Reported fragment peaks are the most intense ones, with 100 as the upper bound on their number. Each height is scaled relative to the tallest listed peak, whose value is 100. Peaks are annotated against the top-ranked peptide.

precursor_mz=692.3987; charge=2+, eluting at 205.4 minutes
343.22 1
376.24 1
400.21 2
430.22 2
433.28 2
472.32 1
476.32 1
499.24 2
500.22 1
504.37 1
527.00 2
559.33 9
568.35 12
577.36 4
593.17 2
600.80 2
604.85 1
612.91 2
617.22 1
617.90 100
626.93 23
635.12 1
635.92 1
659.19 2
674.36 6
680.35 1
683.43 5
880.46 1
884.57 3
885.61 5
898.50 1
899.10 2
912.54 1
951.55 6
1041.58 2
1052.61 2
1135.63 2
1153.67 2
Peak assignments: 433.28: y4 | 683.43: parent-H2O^2 | 951.55: b7 | 1052.61: b8 | 1153.67: b9
Potential peptides: {"(tmt)-LEEGPPVTTVL": "90%"}
Mods: a TMT 6/10/11-plex tag on the N-terminus
Formula: C60[13C]4H107N12[15N]O20
Precursor error: -2.3 ppm
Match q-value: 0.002
Measured neutral mass: 1382.783 Da
Stretches of unproven order: L1-V7, V10-L11

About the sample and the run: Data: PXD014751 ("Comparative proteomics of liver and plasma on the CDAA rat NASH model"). The sample was obtained from Rattus norvegicus. Recorded for this sample: strain: Han Wistar (RjHan:WI); time: 12 weeks on diet; diet: CDAA and CSAA animals mixed in one TMT plex. Digestion enzyme: trypsin. Data were collected with CID fragmentation on Orbitrap Fusion Lumos. Fragment m/z values are accurate only to about 0.5.